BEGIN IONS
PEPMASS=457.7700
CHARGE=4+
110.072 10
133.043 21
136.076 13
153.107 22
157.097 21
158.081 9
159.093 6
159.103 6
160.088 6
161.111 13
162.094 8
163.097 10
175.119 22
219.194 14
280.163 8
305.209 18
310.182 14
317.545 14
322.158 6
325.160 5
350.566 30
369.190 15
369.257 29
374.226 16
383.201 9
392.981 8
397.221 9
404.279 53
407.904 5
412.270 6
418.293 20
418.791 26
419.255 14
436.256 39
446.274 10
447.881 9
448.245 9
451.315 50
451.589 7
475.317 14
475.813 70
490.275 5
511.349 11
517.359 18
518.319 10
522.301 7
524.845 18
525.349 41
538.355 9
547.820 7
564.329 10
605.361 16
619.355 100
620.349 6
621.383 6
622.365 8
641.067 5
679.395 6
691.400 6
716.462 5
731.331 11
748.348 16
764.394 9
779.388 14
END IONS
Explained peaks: 175.119 y1 +R, 522.301 y4 +FTV, 619.355 y5 +P, 310.182 y5++, 779.388 y6 +C[+57.0215], 369.257 b1++ +[+304.2054]-K[+304.2054], 418.791 b2++ +V, 475.813 b3++ +N, 525.349 b4++ +V, 605.361 b5++ +C[+57.0215], 133.043 immonium C(cam), 305.209 cleaved tag
Top hit: [+304.2054]-K[+304.2054]VNVC[+57.0215]PFTVR
How sure: 99%
Chemical formula: C68[13C]14H138N22[15N]2O20S
Precursor mass error: -7.7 ppm
Explained intensity: 36%
Backbone bonds with an ion: 7 of 9
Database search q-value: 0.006
Taxon: Phaeodactylum tricornutum
Observed mass: 1827.051 Da
Order not shown by the fragments: F7-V9

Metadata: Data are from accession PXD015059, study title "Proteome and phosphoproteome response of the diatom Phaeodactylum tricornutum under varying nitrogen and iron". The sample under study is from Phaeodactylum tricornutum. Sample details: material: cells. Enzyme: trypsin. Instrument for these spectra: LTQ Orbitrap Velos.